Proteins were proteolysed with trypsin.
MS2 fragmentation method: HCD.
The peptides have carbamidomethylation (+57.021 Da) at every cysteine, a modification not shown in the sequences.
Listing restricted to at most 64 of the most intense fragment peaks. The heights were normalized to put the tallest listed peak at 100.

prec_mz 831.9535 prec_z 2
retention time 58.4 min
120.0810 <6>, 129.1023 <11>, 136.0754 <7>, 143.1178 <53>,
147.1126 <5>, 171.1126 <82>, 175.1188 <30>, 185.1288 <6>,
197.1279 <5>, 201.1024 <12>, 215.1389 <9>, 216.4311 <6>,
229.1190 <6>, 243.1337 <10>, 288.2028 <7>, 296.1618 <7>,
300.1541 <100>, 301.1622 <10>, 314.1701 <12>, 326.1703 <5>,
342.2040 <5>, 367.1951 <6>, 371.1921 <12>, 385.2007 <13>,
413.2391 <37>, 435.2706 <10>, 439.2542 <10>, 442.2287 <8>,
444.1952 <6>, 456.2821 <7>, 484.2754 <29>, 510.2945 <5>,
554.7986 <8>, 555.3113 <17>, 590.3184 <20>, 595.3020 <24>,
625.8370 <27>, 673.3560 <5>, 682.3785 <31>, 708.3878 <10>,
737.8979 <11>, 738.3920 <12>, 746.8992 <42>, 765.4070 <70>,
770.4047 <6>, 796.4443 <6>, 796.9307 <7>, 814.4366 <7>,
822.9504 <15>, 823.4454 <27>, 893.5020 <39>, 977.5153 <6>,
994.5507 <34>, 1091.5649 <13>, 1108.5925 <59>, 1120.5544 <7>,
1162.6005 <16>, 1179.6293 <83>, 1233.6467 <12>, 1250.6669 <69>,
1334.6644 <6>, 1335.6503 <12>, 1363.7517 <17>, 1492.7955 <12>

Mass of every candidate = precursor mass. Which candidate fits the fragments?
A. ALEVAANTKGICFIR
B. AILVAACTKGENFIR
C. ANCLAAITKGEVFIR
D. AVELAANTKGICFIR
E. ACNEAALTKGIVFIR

Option D.

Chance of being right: 99%
Identified fragments:
175.1188  y1
288.2028  y2
435.2706  y3
595.3020  y4
708.3878  y5
765.4070  y6
893.5020  y7
994.5507  y8
1108.5925  y9
554.7986  y9++
1179.6293  y10
590.3184  y10++
1250.6669  y11
625.8370  y11++
1363.7517  y12
682.3785  y12++
1492.7955  y13
746.8992  y13++
171.1126  b2
300.1541  b3
413.2391  b4
484.2754  b5
555.3113  b6
770.4047  b8
977.5153  y8-NH3
1091.5649  y9-NH3
1162.6005  y10-NH3
1233.6467  y11-NH3
737.8979  y13-H2O++
738.3920  y13-NH3++
143.1178  a2
456.2821  a5
822.9504  prec-H2O++
823.4454  prec-NH3++
185.1288  int LA
215.1389  int EL-CO
229.1190  int VE
243.1337  int EL
296.1618  int ELA-H2O
314.1701  int ELA
342.2040  int VEL
120.0810  imm. F